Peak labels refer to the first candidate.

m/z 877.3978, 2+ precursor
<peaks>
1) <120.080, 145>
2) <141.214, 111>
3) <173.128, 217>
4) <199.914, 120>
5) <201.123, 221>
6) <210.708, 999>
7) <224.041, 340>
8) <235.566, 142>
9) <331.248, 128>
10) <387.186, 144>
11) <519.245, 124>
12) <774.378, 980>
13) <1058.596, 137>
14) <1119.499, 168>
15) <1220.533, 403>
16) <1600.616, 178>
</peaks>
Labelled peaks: 519.245 y_4; 774.378 y_7; 1119.499 y_10; 1220.533 y_11; 201.123 b_2; 387.186 b_4; 173.128 a_2; 120.080 immonium F
Proposed peptides:
1. VTADFTDTEPSAQSER | 0.90
Elemental formula: C72H112N20O31 | Error: +0.5 ppm | Share of listed intensity explained: 53% | Species: Bacillus subtilis | Order not shown by the fragments: V1-T2, A3-D4, D7-E9, P10-A12, Q13-R16

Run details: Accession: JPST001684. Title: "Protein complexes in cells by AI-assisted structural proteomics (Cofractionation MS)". The sample material stems from Bacillus subtilis subsp. subtilis str. 168. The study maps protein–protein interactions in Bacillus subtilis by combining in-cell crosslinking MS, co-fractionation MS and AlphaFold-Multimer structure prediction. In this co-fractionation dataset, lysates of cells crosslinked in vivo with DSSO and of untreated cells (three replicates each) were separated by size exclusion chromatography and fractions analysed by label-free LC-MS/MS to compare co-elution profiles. Experimental condition: strain: 168. Protein cleavage by trypsin. The experiment used Q Exactive as its mass spectrometer.